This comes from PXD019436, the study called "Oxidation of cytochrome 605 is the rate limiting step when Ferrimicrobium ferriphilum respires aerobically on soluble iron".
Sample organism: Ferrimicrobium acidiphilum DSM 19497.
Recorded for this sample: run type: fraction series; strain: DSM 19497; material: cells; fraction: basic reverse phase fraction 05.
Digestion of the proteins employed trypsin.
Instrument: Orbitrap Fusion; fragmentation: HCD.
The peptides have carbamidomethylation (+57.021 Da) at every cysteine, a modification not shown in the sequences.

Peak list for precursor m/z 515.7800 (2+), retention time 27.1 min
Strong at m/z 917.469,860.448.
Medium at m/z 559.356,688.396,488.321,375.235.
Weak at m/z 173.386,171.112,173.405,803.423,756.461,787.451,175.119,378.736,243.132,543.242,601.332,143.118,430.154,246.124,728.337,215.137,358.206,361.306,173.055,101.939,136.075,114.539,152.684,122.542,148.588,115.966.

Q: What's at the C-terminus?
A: Arginine, written R.

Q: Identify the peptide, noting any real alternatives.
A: IGGDEAISLR (0.99)

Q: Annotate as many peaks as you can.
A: {"y1": 175.12, "y3": 375.24, "y4": 488.32, "y5": 559.36, "y6": 688.40, "y7": 803.42, "y8": 860.45, "y9": 917.47, "b2": 171.11, "b6": 543.24, "y3-NH3": 358.21, "a2": 143.12, "internal GD": 173.06}

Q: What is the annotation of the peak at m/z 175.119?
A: m/z: 175.119 | Ion: y1 | Description: the last residue (R), charge 1+

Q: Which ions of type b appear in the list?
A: b2 and b6.